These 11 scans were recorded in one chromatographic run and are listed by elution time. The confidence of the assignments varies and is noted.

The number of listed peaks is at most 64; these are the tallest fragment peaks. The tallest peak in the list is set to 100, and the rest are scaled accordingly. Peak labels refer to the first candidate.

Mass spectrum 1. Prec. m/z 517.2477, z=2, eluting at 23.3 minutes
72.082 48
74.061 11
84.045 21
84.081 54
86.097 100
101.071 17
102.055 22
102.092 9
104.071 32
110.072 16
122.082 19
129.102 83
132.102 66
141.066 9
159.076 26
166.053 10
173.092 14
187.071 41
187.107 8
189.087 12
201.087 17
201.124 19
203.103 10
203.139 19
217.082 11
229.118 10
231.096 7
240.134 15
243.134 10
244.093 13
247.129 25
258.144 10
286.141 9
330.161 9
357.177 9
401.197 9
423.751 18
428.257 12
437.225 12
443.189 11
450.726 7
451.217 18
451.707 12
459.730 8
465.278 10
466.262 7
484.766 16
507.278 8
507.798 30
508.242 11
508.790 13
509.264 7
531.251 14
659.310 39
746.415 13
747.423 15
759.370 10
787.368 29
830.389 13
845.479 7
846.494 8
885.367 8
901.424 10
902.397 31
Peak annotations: y1 (132.102), y2 (247.129), b2 (187.071), b5 (531.251), b6 (659.310), b6++ (330.161), b7 (787.368), b8 (902.397), b8++ (451.707), y2-H2O (229.118), y3-H2O (357.177), b8-NH3 (885.367), b8-NH3++ (443.189), a2 (159.076), a7 (759.370), precursor-H2O++ (508.242), imm T (74.061), imm E-H2O (84.045), imm L/I (86.097), imm Q (101.071), imm E (102.055)
Candidate peptides:
1) GERSTQQDI (confidence 0.98)
Modifications: none
Calculated monoisotopic mass: 1032.4836 Da
Order not fixed by the main ion series: G1-E2, R3-T5

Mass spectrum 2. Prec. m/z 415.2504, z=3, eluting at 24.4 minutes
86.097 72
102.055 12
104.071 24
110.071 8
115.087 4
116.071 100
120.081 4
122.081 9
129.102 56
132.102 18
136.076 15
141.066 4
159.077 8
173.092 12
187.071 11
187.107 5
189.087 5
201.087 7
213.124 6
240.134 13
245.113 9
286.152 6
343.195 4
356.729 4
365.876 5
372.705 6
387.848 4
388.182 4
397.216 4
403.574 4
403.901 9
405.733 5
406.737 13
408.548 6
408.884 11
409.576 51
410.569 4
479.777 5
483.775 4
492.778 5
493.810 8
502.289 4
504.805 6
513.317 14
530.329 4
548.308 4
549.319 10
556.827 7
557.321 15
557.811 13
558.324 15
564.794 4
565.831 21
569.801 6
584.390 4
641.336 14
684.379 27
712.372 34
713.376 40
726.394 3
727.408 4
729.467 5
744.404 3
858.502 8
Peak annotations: y1 (132.102), y6 (729.467), y7 (858.502), y8++ (493.810), y9++ (558.324), b8++ (492.778), b9++ (556.827), y9-H2O++ (549.319), b2-H2O (240.134), b8-H2O++ (483.775), b9-NH3++ (548.308), precursor-NH3+++ (409.576), imm L/I (86.097), imm E (102.055)
Candidate peptides:
1) KEKEALREKL (confidence 0.99)
Modifications: none
Calculated monoisotopic mass: 1242.7296 Da
Order not fixed by the main ion series: A5-E8

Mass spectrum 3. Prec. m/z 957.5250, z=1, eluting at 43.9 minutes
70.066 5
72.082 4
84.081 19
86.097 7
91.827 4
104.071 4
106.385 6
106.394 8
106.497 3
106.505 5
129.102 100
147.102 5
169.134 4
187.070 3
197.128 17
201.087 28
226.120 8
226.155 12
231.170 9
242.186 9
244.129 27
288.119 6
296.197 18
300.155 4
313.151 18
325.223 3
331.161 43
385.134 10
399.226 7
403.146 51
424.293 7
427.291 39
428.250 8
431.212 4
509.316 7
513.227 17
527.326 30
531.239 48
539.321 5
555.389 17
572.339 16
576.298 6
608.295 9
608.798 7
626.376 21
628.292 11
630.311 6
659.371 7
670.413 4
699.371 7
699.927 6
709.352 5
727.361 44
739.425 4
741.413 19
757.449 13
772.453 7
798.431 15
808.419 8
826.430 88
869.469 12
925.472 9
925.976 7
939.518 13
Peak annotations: y2 (231.170), y4 (427.291), y5 (555.389), y6 (670.413), y7 (757.449), b2 (201.087), b3 (288.119), b4 (403.146), b5 (531.239), b6 (628.292), b7 (727.361), b8 (826.430), y8-NH3 (869.469), b4-H2O (385.134), b5-H2O (513.227), b7-H2O (709.352), b8-H2O (808.419), a7 (699.371), a8 (798.431), precursor-H2O (939.518), int(PV-CO) (169.134), int(PV) (197.128), int(KP) (226.155), int(DK) (244.129), int(PVV) (296.197), int(SDK-H2O) (313.151), int(KPV) (325.223), int(SDK) (331.161), int(KPVV) (424.293), imm P (70.066), imm V (72.082), imm K-NH3 (84.081), imm L/I (86.097)
Candidate peptides:
1) AESDKPVVI (confidence 0.99)
Modifications: none
Calculated monoisotopic mass: 956.5179 Da
Order not fixed by the main ion series: A1-E2

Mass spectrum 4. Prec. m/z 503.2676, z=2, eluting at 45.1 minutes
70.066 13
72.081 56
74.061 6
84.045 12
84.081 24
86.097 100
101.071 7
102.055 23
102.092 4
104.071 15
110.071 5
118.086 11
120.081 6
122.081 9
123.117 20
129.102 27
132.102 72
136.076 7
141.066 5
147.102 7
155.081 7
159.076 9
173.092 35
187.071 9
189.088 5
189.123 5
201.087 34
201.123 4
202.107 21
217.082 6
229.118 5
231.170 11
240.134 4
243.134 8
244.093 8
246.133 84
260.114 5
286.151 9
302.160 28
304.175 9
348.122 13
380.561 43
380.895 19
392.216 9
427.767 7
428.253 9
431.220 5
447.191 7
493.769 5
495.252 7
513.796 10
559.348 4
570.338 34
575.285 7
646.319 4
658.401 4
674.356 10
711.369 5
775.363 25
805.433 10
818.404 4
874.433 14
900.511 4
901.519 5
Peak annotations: y1 (132.102), y2 (231.170), y5 (559.348), b2 (201.087), b3 (348.122), b4 (447.191), b5 (575.285), b6 (646.319), b7 (775.363), b8 (874.433), b7-CH4SO (711.369), a2 (173.092), int(VKAE) (428.253), imm V (72.081), imm E-H2O (84.045), imm K-NH3 (84.081), imm L/I (86.097), imm E (102.055)
Candidate peptides:
1) AEM(+15.99)VKAEVL (confidence 0.99)
Modifications: oxidation on M3
Calculated monoisotopic mass: 1004.5212 Da
Order not fixed by the main ion series: A1-E2

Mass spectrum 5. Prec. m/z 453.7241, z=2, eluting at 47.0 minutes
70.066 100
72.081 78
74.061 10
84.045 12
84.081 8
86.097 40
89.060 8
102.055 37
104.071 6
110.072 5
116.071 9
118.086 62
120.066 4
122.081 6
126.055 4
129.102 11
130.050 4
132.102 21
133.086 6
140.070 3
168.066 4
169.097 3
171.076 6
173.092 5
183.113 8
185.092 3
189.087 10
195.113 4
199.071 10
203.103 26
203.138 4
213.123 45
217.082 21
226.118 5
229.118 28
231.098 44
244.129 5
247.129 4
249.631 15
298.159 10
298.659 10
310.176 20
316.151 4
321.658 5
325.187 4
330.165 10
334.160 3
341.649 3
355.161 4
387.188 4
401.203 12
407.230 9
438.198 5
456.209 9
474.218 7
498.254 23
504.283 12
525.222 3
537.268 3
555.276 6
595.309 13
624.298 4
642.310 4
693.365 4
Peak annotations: y1 (118.086), y2 (247.129), y3 (334.160), b2 (231.098), b3 (330.165), b4 (387.188), b5 (474.218), y2-H2O (229.118), y3-H2O (316.151), b5-H2O (456.209), b6-H2O (555.276), b7-H2O (642.310), a1 (74.061), a2 (203.103), int(VGS-H2O) (226.118), int(VGS) (244.129), imm V (72.081), imm E-H2O (84.045), imm E (102.055)
Candidate peptides:
1) TEVGSVSEV (confidence 0.99)
Modifications: none
Calculated monoisotopic mass: 905.4342 Da
Order not fixed by the main ion series: T1-E2

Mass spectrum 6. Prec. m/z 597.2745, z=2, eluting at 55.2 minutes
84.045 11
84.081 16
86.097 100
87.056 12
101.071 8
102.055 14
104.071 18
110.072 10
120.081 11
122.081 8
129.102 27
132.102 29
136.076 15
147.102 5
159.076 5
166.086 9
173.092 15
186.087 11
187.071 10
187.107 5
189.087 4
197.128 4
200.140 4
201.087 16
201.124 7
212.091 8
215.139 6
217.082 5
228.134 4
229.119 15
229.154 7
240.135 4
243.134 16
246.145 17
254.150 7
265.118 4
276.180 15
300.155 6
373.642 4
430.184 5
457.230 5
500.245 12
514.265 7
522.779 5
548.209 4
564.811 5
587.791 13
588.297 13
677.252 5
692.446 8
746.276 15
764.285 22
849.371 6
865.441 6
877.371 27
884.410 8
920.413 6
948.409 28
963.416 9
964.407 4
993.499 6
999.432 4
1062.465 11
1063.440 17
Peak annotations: y1 (132.102), y2 (246.145), b4 (548.209), b5 (677.252), b6 (764.285), b7 (877.371), b8 (948.409), b9 (1062.465), y2-H2O (228.134), y2-NH3 (229.119), y3-NH3 (300.155), b6-H2O (746.276), b6-H2O++ (373.642), b7-H2O++ (430.184), b8-CH4SO (884.410), a7 (849.371), a8 (920.413), imm E-H2O (84.045), imm L/I (86.097), imm N (87.056), imm E (102.055)
Candidate peptides:
1) REM(+15.99)DESLANL (confidence 0.99)
Modifications: oxidation on M3
Calculated monoisotopic mass: 1192.5394 Da
Order not fixed by the main ion series: R1-D4

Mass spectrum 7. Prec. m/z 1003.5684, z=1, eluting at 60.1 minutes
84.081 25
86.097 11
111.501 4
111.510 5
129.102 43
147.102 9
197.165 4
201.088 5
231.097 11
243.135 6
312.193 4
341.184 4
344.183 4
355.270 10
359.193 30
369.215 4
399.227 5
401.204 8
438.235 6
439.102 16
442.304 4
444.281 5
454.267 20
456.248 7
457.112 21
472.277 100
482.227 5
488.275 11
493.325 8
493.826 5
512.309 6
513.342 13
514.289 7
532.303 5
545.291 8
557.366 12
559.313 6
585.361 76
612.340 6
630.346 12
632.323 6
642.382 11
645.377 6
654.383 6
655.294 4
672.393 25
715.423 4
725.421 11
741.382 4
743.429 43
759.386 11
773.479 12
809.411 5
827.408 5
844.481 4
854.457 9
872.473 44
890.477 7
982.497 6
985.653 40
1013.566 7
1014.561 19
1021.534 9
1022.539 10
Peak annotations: y5 (532.303), y6 (645.377), y7 (773.479), b2 (231.097), b3 (359.193), b4 (472.277), b5 (585.361), b6 (672.393), b7 (743.429), b8 (872.473), y2-H2O (243.135), y4-H2O (401.204), y5-H2O (514.289), b4-H2O (454.267), b6-H2O (654.383), b7-H2O (725.421), b8-H2O (854.457), a4 (444.281), a5 (557.366), a8 (844.481), int(AE) (201.088), int(KII) (355.270), int(KIIS) (442.304), imm K-NH3 (84.081), imm L/I (86.097)
Candidate peptides:
1) TEKIISAEL (confidence 0.99)
Modifications: none
Calculated monoisotopic mass: 1002.5597 Da
Order not fixed by the main ion series: T1-E2

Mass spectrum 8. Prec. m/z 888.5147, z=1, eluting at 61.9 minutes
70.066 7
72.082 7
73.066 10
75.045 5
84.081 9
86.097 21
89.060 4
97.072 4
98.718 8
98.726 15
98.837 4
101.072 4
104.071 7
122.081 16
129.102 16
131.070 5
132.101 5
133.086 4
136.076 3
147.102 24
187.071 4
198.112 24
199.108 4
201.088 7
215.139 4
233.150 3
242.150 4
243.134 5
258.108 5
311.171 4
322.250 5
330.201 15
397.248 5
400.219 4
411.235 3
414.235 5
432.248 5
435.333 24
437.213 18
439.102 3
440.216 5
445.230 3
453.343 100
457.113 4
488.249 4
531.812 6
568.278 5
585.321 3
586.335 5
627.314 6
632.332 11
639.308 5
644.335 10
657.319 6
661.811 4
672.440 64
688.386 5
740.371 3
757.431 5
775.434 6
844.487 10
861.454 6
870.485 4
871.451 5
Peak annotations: y1 (132.101), y6 (672.440), b6 (644.335), b7 (757.431), b6-NH3 (627.314), imm L/I (86.097)
Candidate peptides:
1) TDISARIL (confidence 0.90)
Modifications: none
Calculated monoisotopic mass: 887.5076 Da
Order not fixed by the main ion series: T1-D2, I3-R6

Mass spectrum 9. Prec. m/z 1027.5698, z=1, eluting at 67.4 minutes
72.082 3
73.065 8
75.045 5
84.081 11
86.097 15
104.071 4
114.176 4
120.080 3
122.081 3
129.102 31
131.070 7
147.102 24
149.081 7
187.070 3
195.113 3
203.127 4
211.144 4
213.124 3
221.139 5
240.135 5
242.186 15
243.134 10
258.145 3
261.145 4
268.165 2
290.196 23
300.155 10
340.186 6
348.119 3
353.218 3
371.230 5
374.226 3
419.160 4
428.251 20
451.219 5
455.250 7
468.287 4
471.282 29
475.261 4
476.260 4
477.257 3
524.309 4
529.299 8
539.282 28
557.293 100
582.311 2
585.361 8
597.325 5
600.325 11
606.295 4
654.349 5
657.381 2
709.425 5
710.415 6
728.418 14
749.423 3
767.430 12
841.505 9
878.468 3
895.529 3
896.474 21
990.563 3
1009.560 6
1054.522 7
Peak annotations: y2 (261.145), y3 (374.226), y4 (471.282), y5 (600.325), y6 (728.418), y7 (841.505), b2 (187.070), b3 (300.155), b4 (428.251), b5 (557.293), b6 (654.349), b7 (767.430), b8 (896.474), y2-H2O (243.134), y5-H2O (582.311), y6-H2O (710.415), b5-H2O (539.282), b7-H2O (749.423), b8-H2O (878.468), a5 (529.299), precursor-H2O (1009.560), int(PL) (211.144), int(KE-H2O) (240.135), int(IK) (242.186), int(KE) (258.145), int(EPL) (340.186), int(EIK-H2O) (353.218), int(EIK) (371.230), imm K-NH3 (84.081), imm L/I (86.097)
Candidate peptides:
1) GEIKEPLEI (confidence 0.99)
Modifications: none
Calculated monoisotopic mass: 1026.5597 Da
Order not fixed by the main ion series: G1-E2

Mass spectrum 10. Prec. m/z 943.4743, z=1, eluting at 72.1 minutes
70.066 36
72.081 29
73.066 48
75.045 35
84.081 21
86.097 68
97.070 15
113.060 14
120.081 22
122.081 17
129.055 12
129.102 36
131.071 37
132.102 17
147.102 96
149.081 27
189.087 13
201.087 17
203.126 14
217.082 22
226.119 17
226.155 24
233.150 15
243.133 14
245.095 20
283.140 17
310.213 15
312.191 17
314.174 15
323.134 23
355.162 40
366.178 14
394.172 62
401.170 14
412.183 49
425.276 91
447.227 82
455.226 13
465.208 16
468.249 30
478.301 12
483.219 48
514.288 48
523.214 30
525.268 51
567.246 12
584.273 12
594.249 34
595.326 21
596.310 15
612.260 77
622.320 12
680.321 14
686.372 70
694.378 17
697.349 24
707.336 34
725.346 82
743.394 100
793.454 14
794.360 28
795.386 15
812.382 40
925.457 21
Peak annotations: y1 (132.102), y7 (686.372), y8 (743.394), b2 (201.087), b4 (355.162), b5 (412.183), b6 (483.219), b7 (612.260), b8 (725.346), b9 (812.382), y5-H2O (514.288), b5-H2O (394.172), b6-H2O (465.208), b7-H2O (594.249), b8-H2O (707.336), b9-H2O (794.360), a6 (455.226), a8 (697.349), precursor-H2O (925.457), int(PGA) (226.119), int(EL) (243.133), int(GPGA) (283.140), int(PGAEL) (468.249), imm P (70.066), imm L/I (86.097)
Candidate peptides:
1) AEGPGAELSL (confidence 0.99)
Modifications: none
Calculated monoisotopic mass: 942.4658 Da
Order not fixed by the main ion series: A1-E2

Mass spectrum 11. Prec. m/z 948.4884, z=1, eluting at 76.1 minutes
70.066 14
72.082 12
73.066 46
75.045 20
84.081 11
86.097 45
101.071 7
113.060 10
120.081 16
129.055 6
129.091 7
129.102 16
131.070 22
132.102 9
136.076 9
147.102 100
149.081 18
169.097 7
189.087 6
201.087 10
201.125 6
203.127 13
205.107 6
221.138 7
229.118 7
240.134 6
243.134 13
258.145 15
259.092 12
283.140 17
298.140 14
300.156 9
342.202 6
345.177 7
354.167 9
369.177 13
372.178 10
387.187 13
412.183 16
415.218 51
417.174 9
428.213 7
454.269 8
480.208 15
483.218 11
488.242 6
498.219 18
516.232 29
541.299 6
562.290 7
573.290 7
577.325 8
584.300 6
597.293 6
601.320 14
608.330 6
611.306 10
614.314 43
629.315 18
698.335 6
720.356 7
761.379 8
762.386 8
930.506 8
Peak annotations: y1 (132.102), y6 (577.325), b2 (259.092), b3 (372.178), b5 (516.232), b6 (629.315), b5-H2O (498.219), b6-H2O (611.306), b7-H2O (698.335), a6 (601.320), imm L/I (86.097)
Candidate peptides:
1) EEISGLSTL (confidence 0.80)
2) EEISGLTSL (confidence 0.15)

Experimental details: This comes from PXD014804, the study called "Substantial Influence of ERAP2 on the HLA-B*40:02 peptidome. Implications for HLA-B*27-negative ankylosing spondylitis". Species sampled: Homo sapiens. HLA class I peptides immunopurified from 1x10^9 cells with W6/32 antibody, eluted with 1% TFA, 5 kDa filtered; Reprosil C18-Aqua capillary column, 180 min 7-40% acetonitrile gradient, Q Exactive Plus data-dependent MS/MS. Sample details: strain: HMy2.C1R transfected with HLA-B*40:02; material: B lymphoblastoid cells; extract: HLA class I-bound peptides (W6/32 immunoaffinity, acid elution). Digestion enzyme: none used. For these spectra the fragmentation method was HCD.